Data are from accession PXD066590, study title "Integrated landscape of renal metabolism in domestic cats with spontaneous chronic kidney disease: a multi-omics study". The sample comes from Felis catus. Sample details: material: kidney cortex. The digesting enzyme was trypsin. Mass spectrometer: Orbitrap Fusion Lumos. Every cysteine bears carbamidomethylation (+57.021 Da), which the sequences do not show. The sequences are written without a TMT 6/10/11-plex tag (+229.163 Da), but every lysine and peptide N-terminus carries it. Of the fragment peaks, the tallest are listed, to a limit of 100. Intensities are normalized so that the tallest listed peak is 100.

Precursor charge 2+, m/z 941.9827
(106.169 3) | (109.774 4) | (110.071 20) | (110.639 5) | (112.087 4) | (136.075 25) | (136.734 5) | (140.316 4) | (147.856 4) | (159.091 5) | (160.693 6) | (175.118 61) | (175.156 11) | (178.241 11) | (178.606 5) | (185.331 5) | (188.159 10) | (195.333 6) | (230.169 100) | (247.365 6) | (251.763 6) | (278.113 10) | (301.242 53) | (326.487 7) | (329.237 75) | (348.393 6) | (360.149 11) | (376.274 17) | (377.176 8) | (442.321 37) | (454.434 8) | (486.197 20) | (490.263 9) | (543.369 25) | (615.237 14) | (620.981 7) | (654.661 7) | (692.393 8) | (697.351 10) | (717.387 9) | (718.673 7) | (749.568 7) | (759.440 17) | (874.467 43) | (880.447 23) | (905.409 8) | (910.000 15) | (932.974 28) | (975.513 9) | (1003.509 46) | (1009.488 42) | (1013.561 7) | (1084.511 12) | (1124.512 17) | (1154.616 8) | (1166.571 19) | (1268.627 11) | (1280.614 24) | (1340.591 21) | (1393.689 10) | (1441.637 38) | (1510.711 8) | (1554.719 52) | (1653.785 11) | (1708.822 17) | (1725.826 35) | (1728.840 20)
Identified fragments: y1 +R = 175.12 | y3 +SD = 377.18 | y4 +L = 490.26 | y6 +NL = 717.39 | y7 +Y = 880.45 | y8 +E = 1009.49 | y9 +D = 1124.51 | y11 +SE = 1340.59 | y12 +T = 1441.64 | y13 +L = 1554.72 | b1 +V = 329.24 | b2 +L = 442.32 | b3 +T = 543.37 | b5 +SE = 759.44 | b6 +D = 874.47 | b7 +E = 1003.51 | b8 +Y = 1166.57 | b9 +N = 1280.61 | b10 +L = 1393.69 | y3-NH3 = 360.15 | a1 = 301.24 | a7 = 975.51 | p-H2O²⁺ = 932.97 | int YN = 278.11 | R-NH3 immonium = 112.09 | Y immonium = 136.08 | tag ion = 230.17
Top candidate: VLTSEDEYNLLSDR
Est. probability: 0.99
Molecular formula: C78[13C]4H132N19[15N]O30
Mass error: -0.8 ppm
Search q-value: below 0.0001
From protein: Niban 1/2/3 domain-containing protein (NIBAN1, A0ABI7WMA9)
Position in protein: 125-138
Observed mass: 1881.951 Da